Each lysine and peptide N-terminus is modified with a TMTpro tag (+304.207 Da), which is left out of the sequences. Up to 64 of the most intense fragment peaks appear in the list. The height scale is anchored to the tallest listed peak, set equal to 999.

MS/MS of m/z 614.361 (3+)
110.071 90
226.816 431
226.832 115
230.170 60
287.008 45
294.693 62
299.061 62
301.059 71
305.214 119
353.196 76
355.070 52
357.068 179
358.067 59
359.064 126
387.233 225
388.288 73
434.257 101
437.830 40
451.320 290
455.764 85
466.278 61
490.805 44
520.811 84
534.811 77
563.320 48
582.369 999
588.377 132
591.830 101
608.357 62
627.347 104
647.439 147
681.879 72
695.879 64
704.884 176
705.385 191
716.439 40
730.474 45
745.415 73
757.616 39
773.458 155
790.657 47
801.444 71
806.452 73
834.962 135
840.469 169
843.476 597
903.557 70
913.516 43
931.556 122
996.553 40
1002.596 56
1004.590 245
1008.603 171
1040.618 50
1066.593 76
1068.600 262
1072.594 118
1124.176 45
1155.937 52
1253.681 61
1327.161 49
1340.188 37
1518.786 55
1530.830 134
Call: REDLLHGGAHK (secure)
Molecular formula: C68[13C]14H135N21[15N]4O22
Bonds covered: 7 of 10
Annotation:
mz,ion
110.071,imm H
294.693,y2++
305.214,tag ion
353.196,b3++
387.233,y5++
451.320,y1
455.764,y6++
466.278,b5++
534.811,b6++
563.320,b7++
588.377,y2
591.830,b8++
608.357,prec-H2O+++
627.347,b9++
681.879,y10-H2O++
695.879,b10++
705.385,b3
716.439,y4
773.458,y5
801.444,b4-NH3
903.557,a5
931.556,b5
1040.618,a6
1068.600,b6
1253.681,b9

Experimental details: Protease used: trypsin. Data were collected on Orbitrap Fusion Lumos.